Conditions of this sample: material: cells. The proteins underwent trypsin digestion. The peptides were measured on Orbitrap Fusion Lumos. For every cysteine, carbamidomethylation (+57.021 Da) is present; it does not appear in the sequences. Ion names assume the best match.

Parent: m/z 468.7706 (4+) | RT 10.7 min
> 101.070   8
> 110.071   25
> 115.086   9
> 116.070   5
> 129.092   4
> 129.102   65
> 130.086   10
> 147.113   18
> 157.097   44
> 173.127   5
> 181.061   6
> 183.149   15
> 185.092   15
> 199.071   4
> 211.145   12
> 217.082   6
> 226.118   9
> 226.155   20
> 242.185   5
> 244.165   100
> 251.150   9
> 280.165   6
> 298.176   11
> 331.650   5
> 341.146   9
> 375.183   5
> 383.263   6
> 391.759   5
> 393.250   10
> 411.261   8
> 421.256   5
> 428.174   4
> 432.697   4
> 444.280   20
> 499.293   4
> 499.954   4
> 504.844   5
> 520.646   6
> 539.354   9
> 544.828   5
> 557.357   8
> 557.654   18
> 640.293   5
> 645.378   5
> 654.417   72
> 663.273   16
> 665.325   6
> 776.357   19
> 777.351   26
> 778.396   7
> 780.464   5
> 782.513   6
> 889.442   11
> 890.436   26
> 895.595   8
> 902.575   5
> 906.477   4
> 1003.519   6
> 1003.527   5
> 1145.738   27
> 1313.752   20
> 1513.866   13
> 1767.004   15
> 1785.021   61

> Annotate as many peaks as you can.
- immonium Q, 101.070
- immonium H, 110.071
- y1-H2O, 129.102
- y1-NH3, 130.086
- y1, 147.113
- a2, 157.097
- internal PL-CO, 183.149
- b2, 185.092
- internal PL, 211.145
- internal PQ, 226.118
- y2-H2O, 226.155
- internal LK, 242.185
- y2, 244.165
- internal LH, 251.150
- internal PLS-H2O, 280.165
- internal PLS, 298.176
- internal PQD, 341.146
- y7(2+), 391.759
- internal PLSI, 411.261
- internal GLHL, 421.256
- b4, 428.174
- b8(2+), 432.697
- y4, 444.280
- y9(2+), 504.844
- y14(3+), 520.646
- y5-H2O, 539.354
- internal PQDEGL, 640.293
- y6, 654.417
- y14(2+), 780.464
- y7, 782.513
- y8, 895.595
- y10, 1145.738
- y16-H2O, 1767.004
- y16, 1785.021

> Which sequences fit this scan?
  SPQDEGLHLLKPLSIPK, probability 99%

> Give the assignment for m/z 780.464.
The peak at m/z 780.464 is the ion y14(2+), which here means the last 14 residues (DEGLHLLKPLSIPK), charge 2+.